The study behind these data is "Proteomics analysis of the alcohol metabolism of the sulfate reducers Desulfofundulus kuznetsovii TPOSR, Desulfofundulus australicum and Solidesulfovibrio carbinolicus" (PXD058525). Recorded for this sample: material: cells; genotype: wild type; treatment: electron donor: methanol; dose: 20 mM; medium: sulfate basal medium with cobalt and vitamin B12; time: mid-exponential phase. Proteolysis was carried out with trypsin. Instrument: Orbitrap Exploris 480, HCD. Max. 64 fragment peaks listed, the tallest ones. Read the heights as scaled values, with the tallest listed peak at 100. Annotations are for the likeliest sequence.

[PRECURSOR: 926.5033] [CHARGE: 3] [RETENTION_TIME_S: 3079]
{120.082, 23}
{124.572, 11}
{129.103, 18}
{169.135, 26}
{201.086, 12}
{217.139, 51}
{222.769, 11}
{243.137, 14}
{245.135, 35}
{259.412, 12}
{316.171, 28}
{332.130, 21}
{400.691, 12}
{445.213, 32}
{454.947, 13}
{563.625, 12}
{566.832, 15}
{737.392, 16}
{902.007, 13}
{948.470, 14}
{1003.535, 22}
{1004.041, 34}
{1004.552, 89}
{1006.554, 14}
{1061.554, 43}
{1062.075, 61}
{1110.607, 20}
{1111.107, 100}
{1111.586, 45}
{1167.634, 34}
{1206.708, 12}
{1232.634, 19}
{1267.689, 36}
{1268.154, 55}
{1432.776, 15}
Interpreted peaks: y7 at 737.39, y10 at 1004.55, y11^2 at 566.83, y19^2 at 1003.54, y21^2 at 1110.61, b2 at 245.14, b3 at 316.17, b4 at 445.21, a2 at 217.14, MAE internal at 332.13, immonium F at 120.08, y19^2 M+1 at 1004.04
Candidate peptides:
1) IMAEIVDGFEQLGELKPAVSIFGSAR: 90%
Mods: none
Elemental formula: C125H201N31O38S
Cleavages seen: 8 of 25
Observed mass: 2776.488 Da
Order taken from the database: I1-M2, V6-D7, G8-L15, P17-V19, S20-R26